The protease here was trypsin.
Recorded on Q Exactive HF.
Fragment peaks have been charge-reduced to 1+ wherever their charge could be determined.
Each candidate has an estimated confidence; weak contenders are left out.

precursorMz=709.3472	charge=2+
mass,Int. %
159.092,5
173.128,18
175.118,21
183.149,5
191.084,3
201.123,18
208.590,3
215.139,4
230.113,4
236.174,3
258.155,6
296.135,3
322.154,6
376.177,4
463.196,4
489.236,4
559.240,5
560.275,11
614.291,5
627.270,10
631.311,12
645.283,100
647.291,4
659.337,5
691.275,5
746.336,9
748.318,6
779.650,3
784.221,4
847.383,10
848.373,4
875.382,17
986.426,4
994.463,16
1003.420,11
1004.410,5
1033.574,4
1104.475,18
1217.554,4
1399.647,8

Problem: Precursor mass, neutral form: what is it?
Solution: 1416.680 Da, obtained as 2 × (m/z − 1.00728).

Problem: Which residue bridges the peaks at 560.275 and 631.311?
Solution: Gap of 71.036 observed, consistent with residue mass 71.037 for alanine (A).

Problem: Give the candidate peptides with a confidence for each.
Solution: SLLTQEDAAAAGDR (0.99)

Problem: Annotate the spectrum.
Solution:
- 173.128: a2
- 175.118: y1
- 201.123: b2
- 489.236: y5
- 560.275: y6
- 614.291: y7-NH3
- 631.311: y7
- 746.336: y8
- 875.382: y9
- 986.426: y10-NH3
- 1003.420: y10
- 1104.475: y11
- 1217.554: y12

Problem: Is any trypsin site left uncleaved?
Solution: None were missed.